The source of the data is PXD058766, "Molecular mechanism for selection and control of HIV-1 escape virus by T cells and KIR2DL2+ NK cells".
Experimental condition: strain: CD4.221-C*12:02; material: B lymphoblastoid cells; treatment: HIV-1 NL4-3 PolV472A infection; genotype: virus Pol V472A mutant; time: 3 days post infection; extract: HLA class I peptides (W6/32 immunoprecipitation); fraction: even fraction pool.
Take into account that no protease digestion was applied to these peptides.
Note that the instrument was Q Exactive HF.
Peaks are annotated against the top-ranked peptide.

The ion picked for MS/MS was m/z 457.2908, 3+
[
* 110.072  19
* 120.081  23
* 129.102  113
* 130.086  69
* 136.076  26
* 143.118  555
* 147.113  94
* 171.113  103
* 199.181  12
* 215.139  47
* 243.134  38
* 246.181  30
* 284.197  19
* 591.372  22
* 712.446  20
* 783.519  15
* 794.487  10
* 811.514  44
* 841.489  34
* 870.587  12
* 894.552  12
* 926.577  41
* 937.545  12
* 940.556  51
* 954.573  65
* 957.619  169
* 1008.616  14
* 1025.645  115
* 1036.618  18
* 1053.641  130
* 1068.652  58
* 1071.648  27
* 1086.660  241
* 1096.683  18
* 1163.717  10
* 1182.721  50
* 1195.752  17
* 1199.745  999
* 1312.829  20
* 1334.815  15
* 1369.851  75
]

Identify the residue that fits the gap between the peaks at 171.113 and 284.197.
The observed gap, 113.084, agrees with the residue mass of leucine or isoleucine (L/I), 113.084.

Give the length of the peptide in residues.
Number of residues: 12.

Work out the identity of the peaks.
y1 +K 147.113 | y2 +V 246.181 | y7 870.587 | y8 +S 957.619 | y9 +E 1086.660 | y10 +L 1199.745 | y11 +I 1312.829 | b2 +GI 171.113 | b3 +L 284.197 | y1-18 129.102 | y1-17 130.086 | y9-18 1068.652 | y10-17 1182.721 | y10-18^2+ 591.372 | a2 143.118 | parent 1369.851 | internal LE-28 215.139 | internal LE 243.134

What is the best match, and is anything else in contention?
GILESKRLNLVK (confidence 0.99)

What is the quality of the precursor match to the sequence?
Compared with the calculated m/z (457.2890), the error amounts to +3.9 ppm.

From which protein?
Solute carrier family 15 member 4 (SLC15A4, Q8N697, Homo sapiens), residues 420 to 431.